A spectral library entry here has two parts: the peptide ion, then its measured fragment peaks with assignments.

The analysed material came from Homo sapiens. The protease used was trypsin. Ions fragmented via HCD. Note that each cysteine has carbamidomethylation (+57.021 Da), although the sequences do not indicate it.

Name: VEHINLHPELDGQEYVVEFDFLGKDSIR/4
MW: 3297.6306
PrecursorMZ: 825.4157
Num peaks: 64
227.102 18 int PE
229.119 24 b2
332.166 14
366.178 49 b3
375.235 40 y3
394.735 11 y7++
421.220 12
422.228 12 b7++
455.217 13 int PELD
468.271 25 y8++
478.278 15 int HINL
479.263 14 b4
490.263 21 y4
535.277 20 b9++
599.319 18 y10++
615.338 22
618.357 17 y5
649.335 18 b11++
663.838 15 y11++
675.379 100 y6
686.352 10
686.856 13
692.339 26
706.392 31 b6
713.373 29 y12++
741.870 28 b13++
744.380 11
762.921 13
763.411 13
764.139 10
768.398 33
768.641 52
768.889 69
769.131 31
769.353 13
773.869 20
788.467 46 y7
806.393 90 b14++
815.459 18 a7
819.406 43 y21+++
823.403 16
843.448 53 b7
873.925 11
874.431 14
887.926 41 b15++
888.425 70 b15++ 13C
908.963 14 y15++
935.538 45 y8
937.456 33 b16++
941.465 22
978.496 16 y25+++
1001.513 17 y17++
1002.005 25
1024.186 17 y26+++
1050.562 45 y9
1051.550 37
1059.017 12 y18++
1115.550 18 y19++
1197.629 57 y10
1228.614 38 y21++
1326.675 55 y11
1425.744 43 y12
1427.736 16
1524.806 14 y13
Probability correct: 0.99